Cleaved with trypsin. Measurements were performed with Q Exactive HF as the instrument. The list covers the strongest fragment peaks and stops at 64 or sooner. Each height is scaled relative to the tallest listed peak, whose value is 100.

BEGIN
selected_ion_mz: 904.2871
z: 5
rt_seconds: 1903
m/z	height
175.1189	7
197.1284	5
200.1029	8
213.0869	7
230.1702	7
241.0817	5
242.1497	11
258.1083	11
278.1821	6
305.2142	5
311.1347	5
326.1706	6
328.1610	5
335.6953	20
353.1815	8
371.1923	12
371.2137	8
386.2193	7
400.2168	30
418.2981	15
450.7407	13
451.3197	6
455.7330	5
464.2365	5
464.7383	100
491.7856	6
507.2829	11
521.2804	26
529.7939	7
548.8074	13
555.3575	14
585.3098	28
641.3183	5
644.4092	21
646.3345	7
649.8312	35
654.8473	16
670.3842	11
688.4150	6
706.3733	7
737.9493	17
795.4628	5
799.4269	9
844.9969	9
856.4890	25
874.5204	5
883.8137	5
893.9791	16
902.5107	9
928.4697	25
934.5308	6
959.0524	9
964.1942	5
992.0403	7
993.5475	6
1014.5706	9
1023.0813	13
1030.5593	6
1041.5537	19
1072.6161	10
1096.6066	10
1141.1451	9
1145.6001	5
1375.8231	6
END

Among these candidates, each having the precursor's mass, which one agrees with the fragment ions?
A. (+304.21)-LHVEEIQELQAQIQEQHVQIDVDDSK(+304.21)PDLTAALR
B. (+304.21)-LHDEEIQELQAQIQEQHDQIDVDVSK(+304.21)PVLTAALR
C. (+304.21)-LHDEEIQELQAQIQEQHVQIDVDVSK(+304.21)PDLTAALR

C, that is, (+304.21)-LHDEEIQELQAQIQEQHVQIDVDVSK(+304.21)PDLTAALR.

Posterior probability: 99%
Assignments:
ion	m/z
b5++	464.74
b8++	649.83
b4++	400.22
b7++	585.31
b6++	521.28
y8	856.49
b5	928.47
y6	644.41
b3++	335.70
b6	1041.55
y11++	737.95
b1	418.30
b2	555.36
y16++	1023.08
int. EIQ	371.19
int. QE	258.11
int. IQ	242.15
b3	670.38
y17++	1072.62
y13++	845.00
y15++	959.05
b4	799.43
y18++	1141.15
y14++	902.51
y16-NH3++	1014.57
y7-H2O++	371.21
int. QA	200.10
int. EIQ-H2O	353.18
y1	175.12
b9++	706.37
int. PD	213.09
int. PDL	326.17
b2++	278.18
y10++	688.42
y24+++	993.55
y10	1375.82
y12++	795.46
intact tag	305.21
b8-NH3++	641.32
b5-H2O++	455.73
int. QAQ	328.16